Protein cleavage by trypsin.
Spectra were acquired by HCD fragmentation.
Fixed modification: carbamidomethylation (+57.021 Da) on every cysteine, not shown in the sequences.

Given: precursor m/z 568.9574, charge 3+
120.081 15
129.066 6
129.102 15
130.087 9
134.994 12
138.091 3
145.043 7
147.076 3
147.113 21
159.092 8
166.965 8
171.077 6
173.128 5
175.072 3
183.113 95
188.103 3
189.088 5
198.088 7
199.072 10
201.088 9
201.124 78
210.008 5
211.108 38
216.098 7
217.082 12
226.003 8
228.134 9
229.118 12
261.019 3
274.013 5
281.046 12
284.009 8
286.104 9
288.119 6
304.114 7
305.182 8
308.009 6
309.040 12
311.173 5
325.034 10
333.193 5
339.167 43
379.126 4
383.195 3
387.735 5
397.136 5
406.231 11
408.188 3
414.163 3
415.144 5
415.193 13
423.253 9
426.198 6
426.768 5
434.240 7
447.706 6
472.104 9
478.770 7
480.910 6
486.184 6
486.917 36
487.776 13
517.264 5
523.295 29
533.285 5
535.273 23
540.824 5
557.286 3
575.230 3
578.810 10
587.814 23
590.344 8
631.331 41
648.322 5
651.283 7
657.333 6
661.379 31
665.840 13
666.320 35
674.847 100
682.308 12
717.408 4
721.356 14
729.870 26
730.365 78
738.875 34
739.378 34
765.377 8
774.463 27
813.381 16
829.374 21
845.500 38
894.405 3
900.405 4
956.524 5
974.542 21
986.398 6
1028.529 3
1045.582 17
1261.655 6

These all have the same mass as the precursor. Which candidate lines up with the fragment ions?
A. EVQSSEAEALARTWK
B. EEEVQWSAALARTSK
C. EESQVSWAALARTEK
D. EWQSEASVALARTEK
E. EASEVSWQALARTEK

Pick A, EVQSSEAEALARTWK.

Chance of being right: 99%
Annotated peaks:
147.11: y1
333.19: y2
434.24: y3
590.34: y4
661.38: y5
774.46: y6
387.74: y6²⁺
845.50: y7
423.25: y7²⁺
974.54: y8
487.78: y8²⁺
1045.58: y9
523.30: y9²⁺
587.81: y10²⁺
1261.66: y11
631.33: y11²⁺
674.85: y12²⁺
738.88: y13²⁺
229.12: b2
129.10: y1-H2O
130.09: y1-NH3
956.52: y8-H2O
478.77: y8-H2O²⁺
578.81: y10-H2O²⁺
665.84: y12-H2O²⁺
729.87: y13-H2O²⁺
730.37: y13-NH3²⁺
211.11: b2-H2O
339.17: b3-H2O
426.20: b4-H2O
201.12: a2
147.08: int. SS-CO
175.07: int. SS
188.10: int. QS-CO
189.09: int. SE-CO
198.09: int. QS-H2O
199.07: int. SE-H2O
201.09: int. EA
216.10: int. QS
217.08: int. SE
228.13: int. VQ
286.10: int. SSE-H2O
288.12: int. SEA
304.11: int. SSE
159.09: W immonium
739.38: y13²⁺ isotope